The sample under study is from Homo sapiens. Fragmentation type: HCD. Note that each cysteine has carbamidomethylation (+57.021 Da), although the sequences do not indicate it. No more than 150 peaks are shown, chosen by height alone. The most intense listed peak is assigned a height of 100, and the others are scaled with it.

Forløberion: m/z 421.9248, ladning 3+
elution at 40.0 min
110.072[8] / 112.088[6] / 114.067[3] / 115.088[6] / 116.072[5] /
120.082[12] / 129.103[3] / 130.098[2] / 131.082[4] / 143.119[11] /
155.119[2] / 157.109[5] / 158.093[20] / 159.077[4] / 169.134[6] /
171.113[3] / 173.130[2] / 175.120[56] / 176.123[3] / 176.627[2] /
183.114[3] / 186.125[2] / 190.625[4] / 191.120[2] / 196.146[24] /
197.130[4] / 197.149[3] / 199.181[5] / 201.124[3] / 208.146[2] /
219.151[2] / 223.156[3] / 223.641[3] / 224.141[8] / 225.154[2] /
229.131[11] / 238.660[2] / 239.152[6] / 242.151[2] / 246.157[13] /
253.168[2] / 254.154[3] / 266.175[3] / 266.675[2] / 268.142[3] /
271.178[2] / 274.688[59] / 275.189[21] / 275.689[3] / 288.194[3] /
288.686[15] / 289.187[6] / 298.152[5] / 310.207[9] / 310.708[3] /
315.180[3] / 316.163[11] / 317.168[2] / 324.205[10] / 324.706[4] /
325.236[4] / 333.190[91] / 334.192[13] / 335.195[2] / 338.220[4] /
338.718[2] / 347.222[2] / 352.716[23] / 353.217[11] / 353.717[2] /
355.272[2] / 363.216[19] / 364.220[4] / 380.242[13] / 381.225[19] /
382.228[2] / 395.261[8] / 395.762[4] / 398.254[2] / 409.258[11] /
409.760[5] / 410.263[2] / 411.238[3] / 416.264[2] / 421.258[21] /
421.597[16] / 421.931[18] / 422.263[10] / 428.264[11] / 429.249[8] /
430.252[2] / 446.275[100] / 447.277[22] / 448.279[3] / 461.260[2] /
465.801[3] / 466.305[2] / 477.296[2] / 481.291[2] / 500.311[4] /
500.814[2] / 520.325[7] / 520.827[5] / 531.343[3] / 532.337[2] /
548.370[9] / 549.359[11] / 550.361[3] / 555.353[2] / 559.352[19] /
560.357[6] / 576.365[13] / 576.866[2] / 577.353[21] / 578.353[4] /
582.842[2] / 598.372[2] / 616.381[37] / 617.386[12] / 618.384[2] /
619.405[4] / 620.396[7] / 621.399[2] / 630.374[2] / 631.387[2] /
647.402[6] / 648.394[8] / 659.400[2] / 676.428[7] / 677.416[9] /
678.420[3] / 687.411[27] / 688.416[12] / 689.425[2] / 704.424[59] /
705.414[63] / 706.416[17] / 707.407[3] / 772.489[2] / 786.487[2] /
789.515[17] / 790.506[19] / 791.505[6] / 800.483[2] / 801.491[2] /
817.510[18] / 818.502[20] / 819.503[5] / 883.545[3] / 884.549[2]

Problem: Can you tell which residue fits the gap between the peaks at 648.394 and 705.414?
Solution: The residue mass of glycine (G) is 57.021, which matches the gap of 57.020.

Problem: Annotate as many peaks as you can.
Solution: 112.088: immonium R-NH3; 131.082: internal-SA-CO; 143.119: internal-VA-CO; 157.109: y1-H2O; 158.093: y1-NH3; 159.077: internal-SA; 171.113: internal-VA; 173.130: internal-LS-CO; 175.120: y1; 176.123: y1 13C; 183.114: internal-LS-H2O; 191.120: b3^2; 197.130: a2; 201.124: internal-LS; 223.641: y4^2; 229.131: y2-NH3; 242.151: internal-AGL; 246.157: y2; 271.178: y5-H2O^2; 315.180: y3-H2O; 316.163: y3-NH3; 317.168: y3-NH3 13C; 333.190: y3; 334.192: y3 13C; 335.195: y3 13C2; 347.222: y10^3; 363.216: b3-H2O; 364.220: b3-H2O 13C; 381.225: b3; 382.228: b3 13C; 428.264: y4-H2O; 429.249: y4-NH3; 430.252: y4-NH3 13C; 446.275: y4; 447.277: y4 13C; 448.279: y4 13C2; 461.260: b4-NH3; 520.325: y10^2; 520.827: y10^2 13C; 559.352: y5; 560.357: y5 13C; 577.353: b5; 578.353: b5 13C; 598.372: y6-H2O; 616.381: y6; 617.386: y6 13C; 618.384: y6 13C2; 620.396: a6; 621.399: a6 13C; 630.374: b6-H2O; 648.394: b6; 677.416: a7; 678.420: a7 13C; 687.411: y7; 688.416: y7 13C; 689.425: y7 13C2; 705.414: b7; 706.416: b7 13C; 786.487: y8; 800.483: b8-H2O; 801.491: b8-H2O 13C; 818.502: b8; 819.503: b8 13C; 883.545: y9; 884.549: y9 13C

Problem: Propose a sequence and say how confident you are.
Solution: [Gln->pyro-Glu]-QLRPVAGLLSAR
Probability correct: 99%